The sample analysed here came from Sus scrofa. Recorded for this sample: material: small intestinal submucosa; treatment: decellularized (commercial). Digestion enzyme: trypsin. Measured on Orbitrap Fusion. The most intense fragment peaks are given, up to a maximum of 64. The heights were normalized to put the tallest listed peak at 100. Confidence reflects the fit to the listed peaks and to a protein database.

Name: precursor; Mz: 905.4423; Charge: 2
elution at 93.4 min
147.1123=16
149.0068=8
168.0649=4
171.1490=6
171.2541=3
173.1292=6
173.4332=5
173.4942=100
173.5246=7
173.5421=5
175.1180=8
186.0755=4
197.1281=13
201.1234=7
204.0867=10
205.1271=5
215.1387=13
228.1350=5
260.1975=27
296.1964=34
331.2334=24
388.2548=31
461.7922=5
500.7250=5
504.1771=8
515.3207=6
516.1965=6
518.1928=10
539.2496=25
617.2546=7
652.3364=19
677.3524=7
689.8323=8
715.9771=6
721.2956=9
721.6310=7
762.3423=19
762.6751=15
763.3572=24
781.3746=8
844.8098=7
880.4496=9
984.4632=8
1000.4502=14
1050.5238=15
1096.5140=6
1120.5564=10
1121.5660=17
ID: ITVVDDADTVELC[Trioxidation]GALK 0.45 / ITVVDDADTVEIC[Trioxidation]GALK 0.45
Mass alone cannot separate the I and L versions.
Ion assignments for the first candidate: y(1) (147.1123), y(2) (260.1975), y(3) (331.2334), y(4) (388.2548), y(5) (539.2496), y(6) (652.3364), y(7) (781.3746), y(8) (880.4496), y(10) (1096.5140), b(2) (215.1387), y(7)-H2O (763.3572), b(2)-H2O (197.1281), b(3)-H2O (296.1964)